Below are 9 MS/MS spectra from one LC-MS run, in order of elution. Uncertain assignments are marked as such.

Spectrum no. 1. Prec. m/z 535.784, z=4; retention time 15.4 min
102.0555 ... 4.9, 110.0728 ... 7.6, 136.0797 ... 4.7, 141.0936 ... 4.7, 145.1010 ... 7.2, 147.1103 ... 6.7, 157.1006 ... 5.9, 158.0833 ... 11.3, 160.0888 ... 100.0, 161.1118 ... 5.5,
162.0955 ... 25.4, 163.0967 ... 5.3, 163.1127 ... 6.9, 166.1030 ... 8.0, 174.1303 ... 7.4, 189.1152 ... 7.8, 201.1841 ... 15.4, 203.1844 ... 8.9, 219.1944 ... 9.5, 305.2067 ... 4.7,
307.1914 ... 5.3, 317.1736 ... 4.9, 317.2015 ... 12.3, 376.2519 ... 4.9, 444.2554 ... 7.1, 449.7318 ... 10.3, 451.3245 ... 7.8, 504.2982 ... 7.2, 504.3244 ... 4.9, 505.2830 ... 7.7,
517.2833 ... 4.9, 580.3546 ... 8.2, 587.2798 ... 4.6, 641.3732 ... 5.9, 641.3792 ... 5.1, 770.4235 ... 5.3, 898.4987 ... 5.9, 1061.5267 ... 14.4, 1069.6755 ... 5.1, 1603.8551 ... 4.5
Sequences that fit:
1) (itraq8)-AQHEQYVAEAEEK(itraq8)	almost certain
Calculated monoisotopic mass: 2139.1058 Da
Peak assignments:
- b6, 1061.5267
- b5^2+, 449.7318
- y2, 580.3546
- y1, 451.3245
- imm H, 110.0728
- b3, 641.3732
- b4, 770.4235
- imm E, 102.0555
- b1, 376.2519

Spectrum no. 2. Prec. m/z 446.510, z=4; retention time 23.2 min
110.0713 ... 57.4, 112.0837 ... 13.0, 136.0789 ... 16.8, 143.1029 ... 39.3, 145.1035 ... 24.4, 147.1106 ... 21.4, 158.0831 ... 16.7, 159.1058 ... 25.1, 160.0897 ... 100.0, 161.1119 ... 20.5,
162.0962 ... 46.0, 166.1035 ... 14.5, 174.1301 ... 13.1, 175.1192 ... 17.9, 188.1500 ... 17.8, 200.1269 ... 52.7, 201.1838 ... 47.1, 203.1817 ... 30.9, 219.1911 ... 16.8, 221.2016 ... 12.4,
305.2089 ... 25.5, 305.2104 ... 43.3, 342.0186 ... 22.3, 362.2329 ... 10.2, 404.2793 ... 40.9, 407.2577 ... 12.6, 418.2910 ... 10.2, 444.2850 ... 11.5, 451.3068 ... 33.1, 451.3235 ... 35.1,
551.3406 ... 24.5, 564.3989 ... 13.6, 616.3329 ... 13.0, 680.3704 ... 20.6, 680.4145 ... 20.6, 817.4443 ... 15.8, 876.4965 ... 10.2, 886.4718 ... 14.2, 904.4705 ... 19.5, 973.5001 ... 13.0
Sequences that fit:
1) (itraq8)-VFEHSSVELK(itraq8)	almost certain
Calculated monoisotopic mass: 1782.0137 Da | Protein: S-formylglutathione hydrolase (Esd, Q9R0P3)
Peak assignments:
- imm H, 110.0713
- cleaved tag, 305.2104
- b1, 404.2793
- y1, 451.3235
- b2, 551.3406
- b5, 904.4705
- b4, 817.4443
- b5-18, 886.4718
- y2, 564.3989
- b6-18, 973.5001

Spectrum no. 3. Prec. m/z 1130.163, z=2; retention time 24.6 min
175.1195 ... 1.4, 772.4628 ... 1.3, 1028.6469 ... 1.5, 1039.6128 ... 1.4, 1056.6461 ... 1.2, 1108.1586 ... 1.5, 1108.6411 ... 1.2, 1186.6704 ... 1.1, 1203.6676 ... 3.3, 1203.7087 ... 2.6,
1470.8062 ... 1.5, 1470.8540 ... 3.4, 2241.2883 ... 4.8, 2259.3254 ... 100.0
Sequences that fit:
1) (itraq8)-LQSRPAVPPAPGPGQLTLR	about even
Peak assignments:
- precursor, 2259.3254
- y15, 1470.8540
- y12, 1203.6676
- a7, 1028.6469
- y1, 175.1195
- b7-17, 1039.6128
- b4-17, 772.4628
- b7, 1056.6461
- y12-17, 1186.6704

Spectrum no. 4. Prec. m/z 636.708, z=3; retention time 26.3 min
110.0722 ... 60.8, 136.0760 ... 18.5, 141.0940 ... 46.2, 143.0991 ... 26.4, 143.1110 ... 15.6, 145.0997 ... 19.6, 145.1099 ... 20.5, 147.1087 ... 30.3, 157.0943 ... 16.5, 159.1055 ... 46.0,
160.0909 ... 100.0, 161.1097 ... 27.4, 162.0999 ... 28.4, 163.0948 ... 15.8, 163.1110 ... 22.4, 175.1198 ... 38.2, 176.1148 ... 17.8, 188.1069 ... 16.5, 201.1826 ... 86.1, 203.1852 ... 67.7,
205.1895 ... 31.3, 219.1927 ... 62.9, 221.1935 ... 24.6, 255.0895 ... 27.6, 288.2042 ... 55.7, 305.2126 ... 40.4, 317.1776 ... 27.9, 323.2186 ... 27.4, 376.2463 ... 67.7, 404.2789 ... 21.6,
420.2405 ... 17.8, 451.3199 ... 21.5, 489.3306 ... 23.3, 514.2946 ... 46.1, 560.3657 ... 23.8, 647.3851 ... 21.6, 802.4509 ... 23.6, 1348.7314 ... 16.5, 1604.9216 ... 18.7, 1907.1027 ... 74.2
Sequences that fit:
1) (itraq8)-ALASEWK(itraq8)PEIR	almost certain
Calculated monoisotopic mass: 1907.1090 Da | Protein: Neural cell adhesion molecule 1 (Ncam1, P13595)
Peak assignments:
- b1, 376.2463
- y2, 288.2042
- y4, 514.2946
- cleaved tag, 305.2126
- y1, 175.1198
- b3, 560.3657
- b9-17^2+, 802.4509
- b2, 489.3306
- y8, 1348.7314

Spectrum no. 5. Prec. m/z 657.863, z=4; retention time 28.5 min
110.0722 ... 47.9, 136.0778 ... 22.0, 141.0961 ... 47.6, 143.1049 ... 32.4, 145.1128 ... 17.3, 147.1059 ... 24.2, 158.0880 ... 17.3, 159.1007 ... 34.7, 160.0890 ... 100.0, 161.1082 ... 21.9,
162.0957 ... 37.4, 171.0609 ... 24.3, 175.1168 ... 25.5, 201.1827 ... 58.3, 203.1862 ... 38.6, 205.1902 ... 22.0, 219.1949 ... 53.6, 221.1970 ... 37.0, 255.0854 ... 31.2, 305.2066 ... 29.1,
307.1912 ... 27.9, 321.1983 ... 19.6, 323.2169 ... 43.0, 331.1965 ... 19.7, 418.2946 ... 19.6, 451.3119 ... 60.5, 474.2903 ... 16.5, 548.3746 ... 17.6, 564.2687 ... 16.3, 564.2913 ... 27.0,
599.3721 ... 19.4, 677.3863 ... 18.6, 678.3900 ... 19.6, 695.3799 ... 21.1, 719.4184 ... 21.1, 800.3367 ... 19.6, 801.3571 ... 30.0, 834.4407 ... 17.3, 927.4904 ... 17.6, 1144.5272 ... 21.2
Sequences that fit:
1) (itraq8)-SGGSGAGK(itraq8)GAVSAEQVIAGFNR	about even
Peak assignments:
- y5, 564.2913
- y1, 175.1168
- b11^2+, 719.4184
- y6, 677.3863

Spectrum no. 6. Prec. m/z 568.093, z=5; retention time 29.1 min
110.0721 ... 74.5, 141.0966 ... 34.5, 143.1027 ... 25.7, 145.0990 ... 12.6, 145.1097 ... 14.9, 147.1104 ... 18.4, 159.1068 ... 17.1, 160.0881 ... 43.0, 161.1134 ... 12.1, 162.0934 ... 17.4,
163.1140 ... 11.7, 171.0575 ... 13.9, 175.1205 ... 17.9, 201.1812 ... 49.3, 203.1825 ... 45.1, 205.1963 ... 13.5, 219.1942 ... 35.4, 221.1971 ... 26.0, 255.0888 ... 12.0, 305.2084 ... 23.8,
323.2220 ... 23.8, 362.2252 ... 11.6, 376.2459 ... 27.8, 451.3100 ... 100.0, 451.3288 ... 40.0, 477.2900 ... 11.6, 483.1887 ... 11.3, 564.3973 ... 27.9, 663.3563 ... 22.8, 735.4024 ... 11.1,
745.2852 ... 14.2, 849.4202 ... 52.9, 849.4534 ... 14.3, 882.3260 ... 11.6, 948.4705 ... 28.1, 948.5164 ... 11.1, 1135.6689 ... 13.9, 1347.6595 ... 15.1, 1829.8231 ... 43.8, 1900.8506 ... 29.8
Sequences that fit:
1) (itraq8)-ATGEADVHFDTHEDAVAAMLK(itraq8)	highly likely
Calculated monoisotopic mass: 2835.4323 Da | Protein: G-rich sequence factor 1 (Grsf1, Q8C5Q4)
Peak assignments:
- y1, 451.3100
- imm H, 110.0721
- b6, 849.4202
- b14, 1829.8231
- b15, 1900.8506
- y2, 564.3973
- b1, 376.2459
- cleaved tag, 305.2084
- b4, 663.3563
- b2, 477.2900

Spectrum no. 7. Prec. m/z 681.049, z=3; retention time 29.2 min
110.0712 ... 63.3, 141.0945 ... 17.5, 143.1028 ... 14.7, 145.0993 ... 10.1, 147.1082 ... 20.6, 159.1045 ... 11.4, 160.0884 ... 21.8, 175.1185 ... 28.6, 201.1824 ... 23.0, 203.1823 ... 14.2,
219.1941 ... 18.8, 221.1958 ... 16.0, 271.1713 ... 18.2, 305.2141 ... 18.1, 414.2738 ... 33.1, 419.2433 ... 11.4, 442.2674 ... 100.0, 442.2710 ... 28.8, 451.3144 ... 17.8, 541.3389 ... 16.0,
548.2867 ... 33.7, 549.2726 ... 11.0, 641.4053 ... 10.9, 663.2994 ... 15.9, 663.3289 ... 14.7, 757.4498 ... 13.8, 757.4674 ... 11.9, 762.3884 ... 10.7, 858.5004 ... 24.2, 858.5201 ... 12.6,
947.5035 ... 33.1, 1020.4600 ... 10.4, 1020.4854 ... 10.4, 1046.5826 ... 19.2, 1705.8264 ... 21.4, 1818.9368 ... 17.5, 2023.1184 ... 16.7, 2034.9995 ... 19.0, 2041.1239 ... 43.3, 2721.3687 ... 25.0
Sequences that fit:
1) (itraq8)-LRDEEVHTGLGELLR	highly likely
Calculated monoisotopic mass: 2040.1271 Da | Protein: Serpin H1 (Serpinh1, P19324)
Peak assignments:
- imm H, 110.0712
- precursor, 2041.1239
- b5, 947.5035
- y1, 175.1185
- y8, 858.5004
- b6, 1046.5826
- y2-17, 271.1713
- y7, 757.4498

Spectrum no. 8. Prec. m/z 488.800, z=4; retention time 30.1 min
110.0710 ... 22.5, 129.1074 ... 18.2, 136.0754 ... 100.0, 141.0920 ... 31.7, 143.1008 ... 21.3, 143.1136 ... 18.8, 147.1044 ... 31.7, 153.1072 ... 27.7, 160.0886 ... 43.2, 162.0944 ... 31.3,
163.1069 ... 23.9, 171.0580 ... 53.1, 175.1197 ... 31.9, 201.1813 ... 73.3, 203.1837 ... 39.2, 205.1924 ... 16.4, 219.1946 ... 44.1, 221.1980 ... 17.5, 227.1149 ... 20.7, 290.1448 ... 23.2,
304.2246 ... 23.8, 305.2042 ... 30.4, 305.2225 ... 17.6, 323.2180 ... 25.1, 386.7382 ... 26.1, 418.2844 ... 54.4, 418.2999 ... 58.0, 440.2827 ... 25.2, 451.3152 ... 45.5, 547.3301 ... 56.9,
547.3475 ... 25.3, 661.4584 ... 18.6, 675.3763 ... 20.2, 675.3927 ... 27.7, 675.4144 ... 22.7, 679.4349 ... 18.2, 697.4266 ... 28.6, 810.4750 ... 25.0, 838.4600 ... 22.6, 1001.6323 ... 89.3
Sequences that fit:
1) (itraq8)-LEQYLPSRPLK(itraq8)	almost certain
Calculated monoisotopic mass: 1951.1716 Da | Protein: Choline/ethanolamine kinase (Chkb, O55229)
Peak assignments:
- imm Y, 136.0754
- y6, 1001.6323
- b1, 418.2999
- y1, 451.3152
- b3, 675.3927
- b2, 547.3475
- b4, 838.4600
- y3, 661.4584

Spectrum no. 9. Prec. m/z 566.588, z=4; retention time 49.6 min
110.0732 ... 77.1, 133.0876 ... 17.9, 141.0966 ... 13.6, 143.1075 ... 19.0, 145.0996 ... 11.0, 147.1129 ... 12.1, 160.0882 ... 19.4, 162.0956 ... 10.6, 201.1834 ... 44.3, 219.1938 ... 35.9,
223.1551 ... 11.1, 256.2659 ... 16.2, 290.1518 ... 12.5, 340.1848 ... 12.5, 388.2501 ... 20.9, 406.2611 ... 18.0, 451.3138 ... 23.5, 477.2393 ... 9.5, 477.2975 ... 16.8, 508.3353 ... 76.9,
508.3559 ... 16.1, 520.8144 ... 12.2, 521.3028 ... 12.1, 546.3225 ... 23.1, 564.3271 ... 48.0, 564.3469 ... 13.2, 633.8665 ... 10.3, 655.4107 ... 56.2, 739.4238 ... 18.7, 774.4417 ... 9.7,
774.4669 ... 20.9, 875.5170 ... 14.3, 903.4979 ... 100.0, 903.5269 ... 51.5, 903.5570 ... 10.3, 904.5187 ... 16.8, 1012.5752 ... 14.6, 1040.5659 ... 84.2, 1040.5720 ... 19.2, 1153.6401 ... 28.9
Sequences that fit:
1) (itraq8)-TASPLEHILQTLFGK(itraq8)	almost certain
Calculated monoisotopic mass: 2262.3197 Da | Protein: Death-inducer obliterator 1 (Dido1, Q8C9B9)
Peak assignments:
- b6, 903.4979
- b7, 1040.5659
- imm H, 110.0732
- y2, 508.3353
- y3, 655.4107
- b3, 564.3271
- b8, 1153.6401
- y1, 451.3138
- b3-18, 546.3225
- b5, 774.4669
- b11-18^2+, 739.4238
- b1, 406.2611
- b2, 477.2975
- a7, 1012.5752
- internal PLE, 340.1848
- b9^2+, 633.8665

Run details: The biological material was derived from Mus musculus. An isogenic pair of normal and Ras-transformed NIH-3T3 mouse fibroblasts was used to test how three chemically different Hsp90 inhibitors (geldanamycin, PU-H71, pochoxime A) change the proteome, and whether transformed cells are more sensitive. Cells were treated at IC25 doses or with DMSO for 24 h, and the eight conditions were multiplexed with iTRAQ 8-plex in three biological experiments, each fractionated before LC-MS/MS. Sample conditions: material: cultured fibroblast cells; time: 24 h treatment; medium: DMEM with 10% fetal bovine serum; mixed in run: normal NIH-3T3 and Ras-transformed NIH-3T3 cells treated with vehicle (DMSO), geldanamycin, PU-H71 or pochoxime A. The proteins were cleaved with trypsin. Data were collected on TripleTOF 5600.